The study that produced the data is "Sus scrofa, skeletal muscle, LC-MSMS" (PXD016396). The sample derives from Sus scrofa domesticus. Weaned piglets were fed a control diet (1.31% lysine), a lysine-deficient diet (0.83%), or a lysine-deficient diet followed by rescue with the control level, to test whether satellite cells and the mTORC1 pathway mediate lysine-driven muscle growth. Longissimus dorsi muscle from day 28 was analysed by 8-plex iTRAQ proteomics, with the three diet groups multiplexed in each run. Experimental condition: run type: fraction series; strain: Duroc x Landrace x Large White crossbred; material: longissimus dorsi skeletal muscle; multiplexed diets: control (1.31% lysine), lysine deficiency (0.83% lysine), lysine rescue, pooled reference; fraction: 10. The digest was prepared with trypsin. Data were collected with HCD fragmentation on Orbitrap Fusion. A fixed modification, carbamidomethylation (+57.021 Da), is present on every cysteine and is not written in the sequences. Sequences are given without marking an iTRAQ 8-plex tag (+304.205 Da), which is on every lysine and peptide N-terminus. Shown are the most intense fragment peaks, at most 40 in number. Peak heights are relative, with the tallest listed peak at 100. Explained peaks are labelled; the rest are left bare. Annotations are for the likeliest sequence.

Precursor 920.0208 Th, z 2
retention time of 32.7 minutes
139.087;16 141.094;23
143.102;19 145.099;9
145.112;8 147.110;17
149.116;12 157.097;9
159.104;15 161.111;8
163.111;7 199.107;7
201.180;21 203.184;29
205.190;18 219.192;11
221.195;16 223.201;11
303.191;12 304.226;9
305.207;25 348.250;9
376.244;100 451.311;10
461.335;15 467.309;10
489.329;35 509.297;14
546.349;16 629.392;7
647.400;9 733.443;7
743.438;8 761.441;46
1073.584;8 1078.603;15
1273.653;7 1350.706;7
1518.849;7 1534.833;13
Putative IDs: no confident match
Measured neutral mass: 1838.027 Da